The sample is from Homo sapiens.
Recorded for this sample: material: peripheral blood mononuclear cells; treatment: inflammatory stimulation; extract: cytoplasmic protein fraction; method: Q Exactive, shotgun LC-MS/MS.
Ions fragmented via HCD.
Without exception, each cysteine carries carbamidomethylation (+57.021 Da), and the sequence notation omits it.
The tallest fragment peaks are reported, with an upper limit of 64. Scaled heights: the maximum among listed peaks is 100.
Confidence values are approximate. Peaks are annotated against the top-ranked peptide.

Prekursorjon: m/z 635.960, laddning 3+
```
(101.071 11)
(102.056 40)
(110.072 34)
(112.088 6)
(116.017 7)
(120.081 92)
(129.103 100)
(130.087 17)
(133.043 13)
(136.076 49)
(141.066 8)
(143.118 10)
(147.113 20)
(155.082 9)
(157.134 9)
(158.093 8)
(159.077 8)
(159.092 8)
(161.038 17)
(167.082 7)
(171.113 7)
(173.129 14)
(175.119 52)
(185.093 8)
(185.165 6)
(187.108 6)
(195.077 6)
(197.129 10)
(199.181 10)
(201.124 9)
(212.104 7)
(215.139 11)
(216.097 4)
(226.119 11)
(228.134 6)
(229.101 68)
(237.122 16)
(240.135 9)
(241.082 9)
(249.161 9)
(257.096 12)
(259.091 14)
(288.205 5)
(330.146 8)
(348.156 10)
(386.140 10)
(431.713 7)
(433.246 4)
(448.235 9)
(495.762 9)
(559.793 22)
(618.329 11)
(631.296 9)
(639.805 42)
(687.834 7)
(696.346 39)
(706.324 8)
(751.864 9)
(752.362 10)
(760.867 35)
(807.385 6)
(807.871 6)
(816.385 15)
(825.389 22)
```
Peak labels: 147.11 is y1 +K | 129.10 is y1-H2O | 130.09 is y1-NH3 | 187.11 is y2-NH3 | 240.14 is b2-NH3 | 185.09 is b3-NH3^2 | 101.07 is a1 | 102.06 is imm. E
Best match: QKEELKEEGEEEEDGK
Probability: 60%
Other contenders: none in contention
Precursor neutral mass: 1904.858 Da